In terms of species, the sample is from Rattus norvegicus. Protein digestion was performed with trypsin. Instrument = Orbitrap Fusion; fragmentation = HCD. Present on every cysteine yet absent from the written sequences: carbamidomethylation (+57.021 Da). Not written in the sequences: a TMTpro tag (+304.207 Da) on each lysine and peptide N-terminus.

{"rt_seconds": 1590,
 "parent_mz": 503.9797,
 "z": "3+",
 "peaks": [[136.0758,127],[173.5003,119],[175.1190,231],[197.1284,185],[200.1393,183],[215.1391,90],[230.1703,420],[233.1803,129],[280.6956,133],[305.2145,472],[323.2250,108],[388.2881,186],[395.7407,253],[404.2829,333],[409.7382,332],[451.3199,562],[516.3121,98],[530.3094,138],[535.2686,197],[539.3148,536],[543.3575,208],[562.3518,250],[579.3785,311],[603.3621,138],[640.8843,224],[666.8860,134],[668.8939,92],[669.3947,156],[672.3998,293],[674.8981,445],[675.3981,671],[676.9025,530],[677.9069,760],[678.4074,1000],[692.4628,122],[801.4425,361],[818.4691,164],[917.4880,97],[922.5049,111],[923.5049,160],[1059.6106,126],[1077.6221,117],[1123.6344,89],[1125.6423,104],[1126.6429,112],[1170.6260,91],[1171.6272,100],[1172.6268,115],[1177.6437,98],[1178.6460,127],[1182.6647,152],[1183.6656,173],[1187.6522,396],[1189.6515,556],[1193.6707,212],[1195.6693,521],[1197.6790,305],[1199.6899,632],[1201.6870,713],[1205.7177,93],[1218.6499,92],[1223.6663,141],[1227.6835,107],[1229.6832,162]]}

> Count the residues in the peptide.
The peptide is 7 residues long.

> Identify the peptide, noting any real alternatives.
VREEIQK
Estimated probability: 0.95

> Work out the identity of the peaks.
- b2++, 280.70
- whole tag, 305.21
- b1+, 404.28
- b4++, 409.74
- y1+, 451.32
- b6++, 530.31
- b2-NH3+, 543.36
- y2-NH3+, 562.35
- y2+, 579.38
- b3-NH3+, 672.40
- y3+, 692.46
- b4-NH3+, 801.44
- b4+, 818.47
- b6+, 1059.61